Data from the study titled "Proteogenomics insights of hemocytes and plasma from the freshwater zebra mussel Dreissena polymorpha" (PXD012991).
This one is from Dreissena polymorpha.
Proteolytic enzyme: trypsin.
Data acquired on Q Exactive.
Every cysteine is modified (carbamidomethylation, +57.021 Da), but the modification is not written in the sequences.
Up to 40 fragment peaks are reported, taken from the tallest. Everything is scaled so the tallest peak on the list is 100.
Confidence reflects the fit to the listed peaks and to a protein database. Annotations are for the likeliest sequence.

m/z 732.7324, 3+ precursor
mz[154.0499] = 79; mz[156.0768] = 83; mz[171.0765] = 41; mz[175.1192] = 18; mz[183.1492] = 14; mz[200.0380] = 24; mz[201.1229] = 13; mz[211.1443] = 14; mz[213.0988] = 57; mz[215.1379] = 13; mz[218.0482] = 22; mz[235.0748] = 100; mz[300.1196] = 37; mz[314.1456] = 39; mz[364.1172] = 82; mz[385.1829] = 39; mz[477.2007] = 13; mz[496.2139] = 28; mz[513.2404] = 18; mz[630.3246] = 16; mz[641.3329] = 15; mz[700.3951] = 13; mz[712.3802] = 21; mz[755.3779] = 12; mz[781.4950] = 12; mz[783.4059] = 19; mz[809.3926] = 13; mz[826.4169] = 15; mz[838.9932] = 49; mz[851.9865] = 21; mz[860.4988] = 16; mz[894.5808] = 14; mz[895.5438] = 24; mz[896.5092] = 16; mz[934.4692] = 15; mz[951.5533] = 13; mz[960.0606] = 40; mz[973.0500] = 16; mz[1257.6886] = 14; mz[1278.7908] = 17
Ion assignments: 156.0768 -> y1 | 171.0765 -> b2-64 | 183.1492 -> internal PL-28 | 201.1229 -> internal LS | 211.1443 -> internal PL | 213.0988 -> y2 | 215.1379 -> internal TL | 235.0748 -> b2 | 300.1196 -> b3-64 | 314.1456 -> y3 | 364.1172 -> b3 | 385.1829 -> y4 | 477.2007 -> b4 | 496.2139 -> y5-17 | 513.2404 -> y5 | 755.3779 -> y7 | 809.3926 -> y8-17 | 826.4169 -> y8 | 851.9865 -> y16-17(2+) | 860.4988 -> y16(2+) | 934.4692 -> b8 | 973.0500 -> y18-17(2+) | 1257.6886 -> b11
Likeliest peptide: SM[+15.9949]ELSTLRPLILAAK[+43.0058]QATGH
Certainty: 75%
Observed mass: 2195.175 Da